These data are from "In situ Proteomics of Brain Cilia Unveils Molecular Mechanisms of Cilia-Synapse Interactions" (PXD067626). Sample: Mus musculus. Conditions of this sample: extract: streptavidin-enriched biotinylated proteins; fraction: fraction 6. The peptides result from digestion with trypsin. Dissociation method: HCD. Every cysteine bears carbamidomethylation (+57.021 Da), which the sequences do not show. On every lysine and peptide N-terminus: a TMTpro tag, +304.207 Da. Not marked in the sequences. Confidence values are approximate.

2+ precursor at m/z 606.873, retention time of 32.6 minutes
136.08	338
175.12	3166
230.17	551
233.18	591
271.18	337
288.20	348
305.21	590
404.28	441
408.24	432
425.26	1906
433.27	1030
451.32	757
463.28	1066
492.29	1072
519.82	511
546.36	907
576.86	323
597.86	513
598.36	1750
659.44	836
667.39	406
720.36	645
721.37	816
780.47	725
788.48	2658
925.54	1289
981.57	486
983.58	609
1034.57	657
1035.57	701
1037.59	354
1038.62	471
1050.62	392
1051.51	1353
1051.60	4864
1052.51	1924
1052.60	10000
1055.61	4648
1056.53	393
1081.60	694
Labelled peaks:
y1	175.12
y2-17	271.18
y2	288.20
whole tag	305.21
y3-17	408.24
y3	425.26
b1	433.27
b5^2	463.28
b6^2	519.82
b2	546.36
prec-18^2	597.86
prec-17^2	598.36
b3	659.44
y5	667.39
y6	780.47
b4	788.48
b5	925.54
b6	1038.62
Proposed sequence: QLIEHLR, 99%
Mods: only the fixed ones
Chemical formula: C48[13C]7H94N14[15N]2O14
Monoisotopic mass: 1211.7311 Da
Intensity explained: 37%
Source protein: Coiled-coil domain-containing protein 22 (Ccdc22, Q9JIG7)
Location: 251-257
Order not shown by the fragments: none